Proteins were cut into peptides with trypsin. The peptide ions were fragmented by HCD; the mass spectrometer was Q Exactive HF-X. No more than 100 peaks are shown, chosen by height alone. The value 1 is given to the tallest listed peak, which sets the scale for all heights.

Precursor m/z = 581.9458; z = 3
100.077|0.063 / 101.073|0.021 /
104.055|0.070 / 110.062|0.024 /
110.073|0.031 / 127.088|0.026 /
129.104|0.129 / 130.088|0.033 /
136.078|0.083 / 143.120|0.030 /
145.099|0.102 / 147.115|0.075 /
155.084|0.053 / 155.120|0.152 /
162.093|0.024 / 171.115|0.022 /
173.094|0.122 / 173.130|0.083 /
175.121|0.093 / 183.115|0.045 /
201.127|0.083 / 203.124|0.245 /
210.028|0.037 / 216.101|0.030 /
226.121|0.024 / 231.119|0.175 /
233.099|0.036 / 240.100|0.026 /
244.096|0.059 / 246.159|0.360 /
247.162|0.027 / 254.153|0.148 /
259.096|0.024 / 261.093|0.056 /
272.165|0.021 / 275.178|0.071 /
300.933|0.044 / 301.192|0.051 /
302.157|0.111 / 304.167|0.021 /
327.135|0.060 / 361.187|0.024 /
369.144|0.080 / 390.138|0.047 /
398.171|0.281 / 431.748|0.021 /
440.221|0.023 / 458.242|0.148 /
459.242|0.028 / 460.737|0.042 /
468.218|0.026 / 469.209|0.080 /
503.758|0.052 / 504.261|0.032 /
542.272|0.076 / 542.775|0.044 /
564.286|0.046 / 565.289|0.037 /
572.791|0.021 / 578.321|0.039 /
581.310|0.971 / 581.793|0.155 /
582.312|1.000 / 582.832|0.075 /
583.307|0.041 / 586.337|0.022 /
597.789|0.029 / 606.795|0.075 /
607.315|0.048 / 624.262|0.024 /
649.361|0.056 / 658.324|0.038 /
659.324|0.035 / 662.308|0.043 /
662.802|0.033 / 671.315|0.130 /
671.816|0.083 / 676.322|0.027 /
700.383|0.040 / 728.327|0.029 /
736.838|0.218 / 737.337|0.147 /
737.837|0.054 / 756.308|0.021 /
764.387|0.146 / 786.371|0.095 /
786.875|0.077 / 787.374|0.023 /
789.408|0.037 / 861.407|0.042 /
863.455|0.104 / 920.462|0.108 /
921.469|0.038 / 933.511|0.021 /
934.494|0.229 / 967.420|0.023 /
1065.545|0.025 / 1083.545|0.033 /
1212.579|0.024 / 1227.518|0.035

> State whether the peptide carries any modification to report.
Yes, modified as follows: deamidation on N13.

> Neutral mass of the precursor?
In daltons, 1742.816, from (m/z − 1.00728) × 3.

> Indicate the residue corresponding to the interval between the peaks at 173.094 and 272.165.
The difference is 99.071, which corresponds to valine (V), residue mass 99.068.

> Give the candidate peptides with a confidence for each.
* ATVMEEYGYNKPN(deam)AR (99%)

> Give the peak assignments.
104.055 is imm. M, 136.078 is imm. Y, 145.099 is a2, 155.084 is b2-H2O, 173.094 is b2, 175.121 is y1, 246.159 is y2, 247.162 is y2 iso1, 254.153 is b3-H2O, 272.165 is b3, 361.187 is y3, 390.138 is int. MEE, 458.242 is y4, 459.242 is y4 iso1, 460.737 is y8^2, 542.272 is y9^2, 542.775 is y9^2 iso1, 586.337 is y5, 597.789 is y10-H2O^2, 606.795 is y10^2, 662.308 is y11-H2O^2, 671.315 is y11^2, 671.816 is y11^2 iso1, 700.383 is y6, 728.327 is y12-NH3^2, 736.838 is y12^2, 737.337 is y12^2 iso1, 737.837 is y12^2 iso2, 786.371 is y13^2, 786.875 is y13^2 iso1, 787.374 is y13^2 iso2, 863.455 is y7, 920.462 is y8, 921.469 is y8 iso1, 1083.545 is y9, 1212.579 is y10